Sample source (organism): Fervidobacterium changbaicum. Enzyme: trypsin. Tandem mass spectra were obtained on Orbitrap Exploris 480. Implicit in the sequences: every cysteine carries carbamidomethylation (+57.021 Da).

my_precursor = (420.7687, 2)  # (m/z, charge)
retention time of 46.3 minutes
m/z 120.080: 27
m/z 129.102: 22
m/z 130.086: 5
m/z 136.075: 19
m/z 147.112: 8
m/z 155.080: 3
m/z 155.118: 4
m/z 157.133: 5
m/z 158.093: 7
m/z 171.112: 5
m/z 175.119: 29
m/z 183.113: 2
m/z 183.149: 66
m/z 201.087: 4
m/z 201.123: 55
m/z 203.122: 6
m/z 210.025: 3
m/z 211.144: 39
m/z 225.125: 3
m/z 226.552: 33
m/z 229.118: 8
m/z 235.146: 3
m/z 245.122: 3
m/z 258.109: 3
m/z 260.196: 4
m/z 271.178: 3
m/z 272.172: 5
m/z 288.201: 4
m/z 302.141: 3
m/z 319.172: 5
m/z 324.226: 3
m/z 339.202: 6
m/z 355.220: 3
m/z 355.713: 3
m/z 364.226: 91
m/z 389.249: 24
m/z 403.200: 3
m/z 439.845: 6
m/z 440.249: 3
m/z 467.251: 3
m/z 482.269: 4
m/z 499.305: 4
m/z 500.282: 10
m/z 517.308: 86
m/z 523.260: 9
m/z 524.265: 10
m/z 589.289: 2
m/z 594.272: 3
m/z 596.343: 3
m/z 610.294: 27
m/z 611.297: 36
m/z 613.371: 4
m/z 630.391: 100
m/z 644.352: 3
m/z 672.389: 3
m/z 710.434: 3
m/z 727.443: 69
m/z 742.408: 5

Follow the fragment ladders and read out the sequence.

The uncharged mass of the precursor at m/z 420.7687 (2+) is 839.523 Da.

The y ladder begins at 19.018 (water plus a proton) and is read from the C-terminus:
y1 175.119: +156.101 = R
y2 288.201: +113.082 = L/I
y3 389.249: +101.048 = T
y4 517.308: +128.059 = Q
y5 630.391: +113.083 = L/I
y6 727.443: +97.052 = P
Last y ion to whole peptide (MH+): 113.09 = L/I

The b-ion series, read from the N-terminus, with a start of 1.007 (one proton):
b2 211.144: +210.137 = a gap that fits L/I + P (order open)
b3 324.226: +113.082 = L/I

Match: LPLQTLR, calculated mass 839.523 Da. Telling L from I takes more than these masses.

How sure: firm
Ions assigned:
m/z 158.093: y1-NH3
m/z 175.119: y1
m/z 183.149: a2
m/z 211.144: b2
m/z 271.178: y2-NH3
m/z 288.201: y2
m/z 324.226: b3
m/z 339.202: int(PLQ)
m/z 355.220: y6-H2O^2+
m/z 355.713: y6-NH3^2+
m/z 364.226: y6^2+
m/z 389.249: y3
m/z 440.249: int(PLQT)
m/z 500.282: y4-NH3
m/z 517.308: y4
m/z 613.371: y5-NH3
m/z 630.391: y5
m/z 727.443: y6